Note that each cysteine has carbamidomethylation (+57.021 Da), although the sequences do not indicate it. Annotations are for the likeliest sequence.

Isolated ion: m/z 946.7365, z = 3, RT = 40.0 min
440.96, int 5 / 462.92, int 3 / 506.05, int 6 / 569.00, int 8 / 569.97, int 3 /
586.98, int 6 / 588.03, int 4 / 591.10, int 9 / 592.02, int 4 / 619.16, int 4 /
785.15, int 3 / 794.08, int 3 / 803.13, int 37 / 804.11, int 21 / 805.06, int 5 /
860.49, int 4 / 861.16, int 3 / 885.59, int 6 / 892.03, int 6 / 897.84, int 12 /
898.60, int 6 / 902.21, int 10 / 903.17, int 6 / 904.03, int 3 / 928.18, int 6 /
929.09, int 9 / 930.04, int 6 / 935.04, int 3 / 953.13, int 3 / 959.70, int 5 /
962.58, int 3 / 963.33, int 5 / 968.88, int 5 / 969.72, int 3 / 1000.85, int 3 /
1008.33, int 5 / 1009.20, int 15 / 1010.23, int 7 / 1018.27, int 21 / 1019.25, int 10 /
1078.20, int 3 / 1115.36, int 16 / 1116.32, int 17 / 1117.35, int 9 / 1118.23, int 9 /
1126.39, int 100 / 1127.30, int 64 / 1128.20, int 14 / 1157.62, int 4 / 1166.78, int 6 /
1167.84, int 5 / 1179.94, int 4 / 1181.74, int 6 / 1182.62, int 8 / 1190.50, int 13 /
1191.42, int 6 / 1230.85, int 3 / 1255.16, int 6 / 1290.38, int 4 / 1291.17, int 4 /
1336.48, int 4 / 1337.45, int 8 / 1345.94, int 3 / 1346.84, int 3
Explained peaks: y4 at 506.05, y8 at 902.21, y10 +SE at 1118.23, y21(2+) at 1126.39, y22(2+) +Q at 1190.50, y24(2+) +AE at 1290.38, b5 at 586.98, b18(2+) at 968.88, b22(2+) at 1166.78, b23(2+) +K at 1230.85, b4-H2O at 440.96, b5-H2O at 569.00, b19-H2O(2+) at 1009.20, y7 or y15(2+) at 803.13, b19(2+) or y19-H2O(2+) at 1018.27, b25-NH3(2+) or b25-H2O(2+) at 1337.45, y8+i at 903.17
What it could be:
#1 EEAEQPTEEPAAEEASSEVPAEKTEE + a sodium ion in place of a proton (+21.982 Da) (site open) (high, 90%)

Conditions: The digesting enzyme was trypsin. Fragmentation was done with CID. Expect fragment mass errors of up to 0.5 m/z.